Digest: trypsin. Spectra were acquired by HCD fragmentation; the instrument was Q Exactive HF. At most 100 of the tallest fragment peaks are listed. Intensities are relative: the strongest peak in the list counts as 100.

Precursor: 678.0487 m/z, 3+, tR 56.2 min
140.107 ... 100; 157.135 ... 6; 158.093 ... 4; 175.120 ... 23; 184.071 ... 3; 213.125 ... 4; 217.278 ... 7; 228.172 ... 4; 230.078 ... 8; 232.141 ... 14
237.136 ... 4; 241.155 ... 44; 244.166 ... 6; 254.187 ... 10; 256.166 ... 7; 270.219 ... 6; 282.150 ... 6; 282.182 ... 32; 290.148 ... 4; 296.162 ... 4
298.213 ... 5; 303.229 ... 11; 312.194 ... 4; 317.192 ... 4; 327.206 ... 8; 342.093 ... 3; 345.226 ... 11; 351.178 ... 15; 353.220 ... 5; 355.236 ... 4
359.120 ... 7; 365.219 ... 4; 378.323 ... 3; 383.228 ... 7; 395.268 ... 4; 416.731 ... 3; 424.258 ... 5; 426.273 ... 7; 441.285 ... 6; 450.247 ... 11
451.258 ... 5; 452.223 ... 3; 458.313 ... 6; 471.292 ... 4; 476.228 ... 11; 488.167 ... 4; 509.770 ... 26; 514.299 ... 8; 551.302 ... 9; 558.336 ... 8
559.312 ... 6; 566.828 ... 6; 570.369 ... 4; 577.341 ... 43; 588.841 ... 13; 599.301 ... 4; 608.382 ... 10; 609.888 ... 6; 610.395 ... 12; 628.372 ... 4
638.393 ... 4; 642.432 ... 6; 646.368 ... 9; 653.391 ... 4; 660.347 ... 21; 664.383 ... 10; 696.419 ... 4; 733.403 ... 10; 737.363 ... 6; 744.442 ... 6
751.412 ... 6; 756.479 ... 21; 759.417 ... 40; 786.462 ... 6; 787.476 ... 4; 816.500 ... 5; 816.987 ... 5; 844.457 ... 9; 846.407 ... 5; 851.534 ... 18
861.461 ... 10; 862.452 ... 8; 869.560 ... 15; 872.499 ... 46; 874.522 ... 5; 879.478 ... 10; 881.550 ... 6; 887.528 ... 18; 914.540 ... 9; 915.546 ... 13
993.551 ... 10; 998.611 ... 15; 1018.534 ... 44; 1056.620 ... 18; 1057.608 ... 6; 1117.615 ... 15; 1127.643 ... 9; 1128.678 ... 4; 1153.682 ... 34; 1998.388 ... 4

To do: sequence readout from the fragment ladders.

The precursor, m/z 678.0487 with charge state 3+, has neutral mass 2031.124 Da.

y ladder, starting at 19.018 for water plus a proton, read from the C-terminus:
y1 175.120: +156.102 = R
y2 290.148: +115.028 = D
y3 476.228: +186.080 = W
y? 660.347: +184.119 = a gap that may be A + L/I (this step gives no order)
y? 759.417: +99.070 = V
y? 872.499: +113.082 = L/I
y? 1056.620: +184.121 = a gap that may be A + L/I (this step gives no order)
y? 1153.682: +97.062 = P
Subtract the last y ion from the whole peptide (MH+): 878.45 = a gap (residues unknown)

b series, read from the N-terminus, beginning at a proton (1.007):
b? 351.178: +350.171 = a gap (residues unknown)
b? 450.247: +99.069 = V
b? 551.302: +101.055 = T
b? 664.383: +113.081 = L/I
b? 751.412: +87.029 = S
b? 879.478: +128.066 = Q

Combined: (350.171 Da)VTLSQP(184.121 Da)LV(184.119 Da)WDR. These steps give only the mass of each gap. Leu and Ile weigh the same, so both are written L.

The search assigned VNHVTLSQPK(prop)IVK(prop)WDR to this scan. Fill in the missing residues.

350.171: VNH, 350.170 by calculation
184.121: K(prop), 184.121 by calculation
184.119: K(prop), 184.121 by calculation
Total: 2031.127 Da calculated, 2031.124 Da from the precursor.

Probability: 0.90
Fragment annotation: 872.499 -> y6; 577.341 -> y8^2; 759.417 -> y5; 1153.682 -> y8; 175.120 -> y1; 660.347 -> y4; 1056.620 -> y7; 351.178 -> b3; 450.247 -> b4; 476.228 -> y3; 861.461 -> b8-18; 879.478 -> b8; 733.403 -> b7-18; 664.383 -> b6; 551.302 -> b5; 646.368 -> b6-18; 862.452 -> b8-17; 751.412 -> b7; 395.268 -> internal PK(prop)I; 628.372 -> b11-18^2; 158.093 -> y1-17; 290.148 -> y2; 452.223 -> internal NHVT